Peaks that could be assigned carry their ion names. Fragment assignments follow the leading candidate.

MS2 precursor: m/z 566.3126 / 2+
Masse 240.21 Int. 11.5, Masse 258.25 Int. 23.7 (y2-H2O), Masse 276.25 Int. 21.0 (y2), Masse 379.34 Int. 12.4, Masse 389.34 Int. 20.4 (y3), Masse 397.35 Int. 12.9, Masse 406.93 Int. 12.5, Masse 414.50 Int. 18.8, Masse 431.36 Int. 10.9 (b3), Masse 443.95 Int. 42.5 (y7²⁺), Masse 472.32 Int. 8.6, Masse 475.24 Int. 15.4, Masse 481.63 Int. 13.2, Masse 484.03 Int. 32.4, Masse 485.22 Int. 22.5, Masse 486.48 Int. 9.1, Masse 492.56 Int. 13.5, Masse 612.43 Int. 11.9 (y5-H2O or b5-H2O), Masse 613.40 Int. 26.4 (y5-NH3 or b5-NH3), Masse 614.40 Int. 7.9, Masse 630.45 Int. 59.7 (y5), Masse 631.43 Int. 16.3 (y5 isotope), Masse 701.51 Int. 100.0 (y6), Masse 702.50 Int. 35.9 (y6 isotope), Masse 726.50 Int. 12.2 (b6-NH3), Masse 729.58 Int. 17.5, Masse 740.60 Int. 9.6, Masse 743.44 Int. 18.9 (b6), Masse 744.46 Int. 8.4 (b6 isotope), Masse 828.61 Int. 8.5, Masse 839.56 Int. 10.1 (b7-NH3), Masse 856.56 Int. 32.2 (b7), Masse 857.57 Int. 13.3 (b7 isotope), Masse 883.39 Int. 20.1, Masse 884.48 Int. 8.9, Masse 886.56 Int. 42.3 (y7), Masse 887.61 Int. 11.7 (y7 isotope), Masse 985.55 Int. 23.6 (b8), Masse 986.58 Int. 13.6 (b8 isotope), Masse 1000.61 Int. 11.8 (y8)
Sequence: MNK[Carbamidomethyl]AQLIEK
Probability correct: 90%
Mods: carbamidomethylation on K3
Elemental formula: C48H86N14O15S
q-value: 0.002
Order not fixed by the main ion series: Q5-L6

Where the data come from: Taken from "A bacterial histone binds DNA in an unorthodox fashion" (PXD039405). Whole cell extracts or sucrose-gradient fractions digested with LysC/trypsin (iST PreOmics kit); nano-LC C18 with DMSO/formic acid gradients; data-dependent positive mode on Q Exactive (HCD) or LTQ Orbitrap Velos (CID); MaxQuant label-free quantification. Experimental condition: organism: Bdellovibrio bacteriovorus; material: cells; extract: sucrose gradient top fraction (soluble cytosolic proteins); method: LTQ Orbitrap Velos, CID, 120 min stepped gradient. enzyme=trypsin. The fragmentation method was CID. Fragment tolerance: 0.5 m/z.